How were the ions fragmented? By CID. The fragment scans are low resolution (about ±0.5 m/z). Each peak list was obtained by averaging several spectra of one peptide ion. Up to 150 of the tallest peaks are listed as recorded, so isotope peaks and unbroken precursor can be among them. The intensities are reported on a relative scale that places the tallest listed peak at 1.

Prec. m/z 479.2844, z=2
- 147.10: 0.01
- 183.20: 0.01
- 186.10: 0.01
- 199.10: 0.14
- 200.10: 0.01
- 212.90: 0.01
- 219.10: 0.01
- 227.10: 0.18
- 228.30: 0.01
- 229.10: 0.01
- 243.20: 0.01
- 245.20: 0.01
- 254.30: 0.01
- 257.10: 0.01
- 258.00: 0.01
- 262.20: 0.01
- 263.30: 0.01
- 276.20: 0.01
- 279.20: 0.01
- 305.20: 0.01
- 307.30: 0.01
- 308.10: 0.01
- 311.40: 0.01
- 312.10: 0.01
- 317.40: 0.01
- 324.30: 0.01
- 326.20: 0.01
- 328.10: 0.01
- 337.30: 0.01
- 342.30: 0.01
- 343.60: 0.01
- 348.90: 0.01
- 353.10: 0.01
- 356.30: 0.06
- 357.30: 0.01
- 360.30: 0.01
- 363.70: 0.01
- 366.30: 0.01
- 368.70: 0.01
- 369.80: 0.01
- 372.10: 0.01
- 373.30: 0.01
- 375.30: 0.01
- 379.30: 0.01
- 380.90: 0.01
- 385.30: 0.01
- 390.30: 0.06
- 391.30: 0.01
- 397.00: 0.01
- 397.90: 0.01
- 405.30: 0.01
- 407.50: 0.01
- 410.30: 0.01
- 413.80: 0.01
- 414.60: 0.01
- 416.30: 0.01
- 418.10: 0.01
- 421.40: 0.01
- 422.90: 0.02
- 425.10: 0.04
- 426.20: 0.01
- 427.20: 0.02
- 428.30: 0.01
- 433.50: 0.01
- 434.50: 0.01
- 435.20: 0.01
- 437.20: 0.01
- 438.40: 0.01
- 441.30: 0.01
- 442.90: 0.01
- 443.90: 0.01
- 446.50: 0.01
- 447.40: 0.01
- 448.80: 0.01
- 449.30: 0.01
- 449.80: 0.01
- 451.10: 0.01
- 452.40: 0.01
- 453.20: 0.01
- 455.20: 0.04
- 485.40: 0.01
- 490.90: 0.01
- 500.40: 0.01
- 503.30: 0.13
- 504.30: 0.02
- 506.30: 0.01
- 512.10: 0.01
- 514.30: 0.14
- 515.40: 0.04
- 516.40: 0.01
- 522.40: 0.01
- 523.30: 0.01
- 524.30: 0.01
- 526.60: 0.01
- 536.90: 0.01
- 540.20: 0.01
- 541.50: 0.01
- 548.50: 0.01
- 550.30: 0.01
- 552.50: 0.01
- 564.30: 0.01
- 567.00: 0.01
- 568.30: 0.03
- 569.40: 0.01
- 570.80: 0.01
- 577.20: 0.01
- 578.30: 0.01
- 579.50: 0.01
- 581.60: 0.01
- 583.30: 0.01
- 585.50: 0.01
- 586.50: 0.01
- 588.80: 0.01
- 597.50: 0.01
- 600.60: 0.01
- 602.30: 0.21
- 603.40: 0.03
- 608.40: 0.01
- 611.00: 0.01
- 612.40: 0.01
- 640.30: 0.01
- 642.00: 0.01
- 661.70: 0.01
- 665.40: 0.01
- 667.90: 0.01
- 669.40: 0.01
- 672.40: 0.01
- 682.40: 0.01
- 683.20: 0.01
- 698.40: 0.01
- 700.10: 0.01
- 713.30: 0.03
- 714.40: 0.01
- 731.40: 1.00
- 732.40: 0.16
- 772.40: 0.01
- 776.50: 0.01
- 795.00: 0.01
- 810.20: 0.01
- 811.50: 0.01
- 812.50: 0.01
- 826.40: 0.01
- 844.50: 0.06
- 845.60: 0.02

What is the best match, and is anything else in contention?
ILEVINEK - near certain

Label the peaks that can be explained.
199.10 a2+, 227.10 b2+, 356.30 b3+, 357.30 b3+ 13C, 390.30 y3+, 391.30 y3+ 13C, 422.90 y7++, 427.20 a4+, 455.20 b4+, 503.30 y4+, 504.30 y4+ 13C, 568.30 b5+, 569.40 b5+ 13C, 602.30 y5+, 603.40 y5+ 13C, 713.30 y6-H2O+, 714.40 y6-H2O+ 13C, 731.40 y6+, 732.40 y6+ 13C, 844.50 y7+, 845.60 y7+ 13C